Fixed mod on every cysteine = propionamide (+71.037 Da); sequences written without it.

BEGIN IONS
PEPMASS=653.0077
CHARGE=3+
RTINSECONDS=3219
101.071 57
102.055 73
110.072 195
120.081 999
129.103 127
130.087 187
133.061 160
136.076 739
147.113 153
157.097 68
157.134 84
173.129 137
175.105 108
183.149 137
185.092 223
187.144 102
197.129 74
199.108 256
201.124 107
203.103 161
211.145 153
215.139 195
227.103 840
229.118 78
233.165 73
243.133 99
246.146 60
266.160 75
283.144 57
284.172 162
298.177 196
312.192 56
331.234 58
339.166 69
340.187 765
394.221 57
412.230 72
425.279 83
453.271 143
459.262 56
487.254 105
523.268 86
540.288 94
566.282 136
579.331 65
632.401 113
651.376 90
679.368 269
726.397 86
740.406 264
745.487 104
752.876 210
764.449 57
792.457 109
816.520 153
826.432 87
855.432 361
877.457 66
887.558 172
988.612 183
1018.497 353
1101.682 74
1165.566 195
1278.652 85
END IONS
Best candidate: LPELPELFYDSLQQHK (prob. 0.99)
Elemental formula: C91H137N21O27; Theoretical neutral mass: 1955.9993 Da; Precursor mass error: +1.0 ppm; Backbone bonds with an ion: 12 of 15; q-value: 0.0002; Neutral mass: 1956.001 Da; Order not shown by the fragments: L1-P2, P5-E6, S11-L12
Annotation:
101.071  imm(Q)
102.055  imm(E)
110.072  imm(H)
120.081  imm(F)
129.103  y1-H2O
130.087  y1-NH3
136.076  imm(Y)
147.113  y1
173.129  internal-SL-CO
183.149  a2
199.108  internal-PE-CO
201.124  internal-SL
211.145  b2
215.139  internal-EL-CO
227.103  internal-PE
243.133  internal-EL
266.160  y2-H2O
284.172  y2
312.192  a3
340.187  b3
394.221  y3-H2O
412.230  y3
425.279  a4
453.271  b4
487.254  internal-PELF
523.268  y4-NH3
540.288  y4
566.282  internal-PELPE
651.376  a6
679.368  b6
740.406  y6
752.876  y12++
792.457  b7
855.432  y7
1018.497  y8
1165.566  y9
1278.652  y10

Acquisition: Peptides were produced with trypsin as the protease. These spectra were measured on Q Exactive.